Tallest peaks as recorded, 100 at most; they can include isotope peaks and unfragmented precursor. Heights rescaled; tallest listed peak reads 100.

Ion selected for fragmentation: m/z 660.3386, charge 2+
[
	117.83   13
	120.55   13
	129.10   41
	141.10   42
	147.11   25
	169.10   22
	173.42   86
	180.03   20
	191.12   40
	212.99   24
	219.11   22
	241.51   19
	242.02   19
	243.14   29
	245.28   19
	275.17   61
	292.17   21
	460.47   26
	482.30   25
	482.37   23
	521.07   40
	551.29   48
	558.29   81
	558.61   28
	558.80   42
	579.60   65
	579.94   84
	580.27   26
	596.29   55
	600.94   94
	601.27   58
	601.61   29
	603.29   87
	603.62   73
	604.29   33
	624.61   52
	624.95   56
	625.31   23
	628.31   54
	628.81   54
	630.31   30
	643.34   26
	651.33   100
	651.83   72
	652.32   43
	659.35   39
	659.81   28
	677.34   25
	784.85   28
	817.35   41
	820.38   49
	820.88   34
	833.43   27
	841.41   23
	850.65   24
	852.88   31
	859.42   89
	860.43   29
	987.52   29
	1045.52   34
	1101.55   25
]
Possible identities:
1. AFNKTDRPDGAK (0.99)
Chemical formula: C56H90N18O19
Calculated mass: 1318.6630 Da
Intensity explained: 27%
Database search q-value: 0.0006
Neutral mass: 1318.663 Da
Annotation:
129.10 y(1)-H2O
147.11 y(1)
191.12 a(2)
219.11 b(2)
275.17 y(3)
551.29 y(10)²⁺
651.33 precursor-H2O²⁺
651.83 precursor-H2O²⁺+i
833.43 b(7)
841.41 y(8)-H2O
859.42 y(8)
860.43 y(8)+i
987.52 y(9)
1045.52 b(9)
1101.55 y(10)

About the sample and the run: Experimental condition: material: cell lysate; treatment: vehicle (DMSO); time: 4 h. Protease for the digest: trypsin. The spectra were recorded on Orbitrap Fusion.